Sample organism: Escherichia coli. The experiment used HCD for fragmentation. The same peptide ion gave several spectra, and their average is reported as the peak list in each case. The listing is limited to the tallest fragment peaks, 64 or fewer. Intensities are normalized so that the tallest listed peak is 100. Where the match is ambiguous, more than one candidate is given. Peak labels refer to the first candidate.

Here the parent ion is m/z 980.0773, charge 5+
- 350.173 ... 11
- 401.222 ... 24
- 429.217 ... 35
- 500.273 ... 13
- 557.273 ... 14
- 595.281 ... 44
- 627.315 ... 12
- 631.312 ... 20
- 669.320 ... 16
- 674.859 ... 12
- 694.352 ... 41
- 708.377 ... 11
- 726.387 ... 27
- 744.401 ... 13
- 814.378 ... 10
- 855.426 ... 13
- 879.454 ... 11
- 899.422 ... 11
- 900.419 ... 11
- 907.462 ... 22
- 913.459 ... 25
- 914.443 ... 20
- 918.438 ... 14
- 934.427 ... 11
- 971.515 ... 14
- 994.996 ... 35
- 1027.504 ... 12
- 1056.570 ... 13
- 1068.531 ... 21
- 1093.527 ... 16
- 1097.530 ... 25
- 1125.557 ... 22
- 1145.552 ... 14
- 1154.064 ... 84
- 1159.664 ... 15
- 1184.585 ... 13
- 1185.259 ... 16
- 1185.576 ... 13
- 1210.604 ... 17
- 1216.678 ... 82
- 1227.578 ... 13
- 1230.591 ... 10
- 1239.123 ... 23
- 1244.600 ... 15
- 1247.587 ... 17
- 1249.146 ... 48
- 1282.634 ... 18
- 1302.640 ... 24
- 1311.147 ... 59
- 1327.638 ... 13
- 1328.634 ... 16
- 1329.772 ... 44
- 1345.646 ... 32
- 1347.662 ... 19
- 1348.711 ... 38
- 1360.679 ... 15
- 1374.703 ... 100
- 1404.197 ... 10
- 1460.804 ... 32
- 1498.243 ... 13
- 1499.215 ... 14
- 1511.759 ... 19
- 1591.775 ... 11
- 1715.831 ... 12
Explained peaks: 595.281: y(5), 694.352: y(6), 907.462: y(8), 1093.527: y(10), 1374.703: y(13), 1511.759: y(14), 913.459: y(17)++, 994.996: y(18)++, 1068.531: y(19)++, 1125.557: y(20)++, 1154.064: y(21)++, 1210.604: y(22)++, 1239.123: y(23)++, 1282.634: y(24)++, 1311.147: y(25)++, 1360.679: y(26)++, 1404.197: y(27)++, 1498.243: y(29)++, 1184.585: y(34)+++, 429.217: b(4), 627.315: b(6), 726.387: b(7), 855.426: b(8), 1097.530: b(10), 1244.600: b(11), 1345.646: b(12), 1715.831: b(16), 1145.552: y(21)-NH3++, 1230.591: y(23)-NH3++, 1302.640: y(25)-NH3++, 708.377: b(7)-H2O, 1227.578: b(11)-NH3, 1327.638: b(12)-H2O, 1328.634: b(12)-NH3, 401.222: a(4), 557.273: internal PTTAW, 669.320: internal PTVENQ
First choice: MSPLPTVENQFTPTTAWSTSVGSGIGNFYSNLHPALADNVVYAADR
ID confidence: confident
Other candidates: none close
Calculated mass: 4895.3501 Da
Explained intensity: 63%
Protein match: Outer membrane protein assembly factor BamB (bamB, P77774)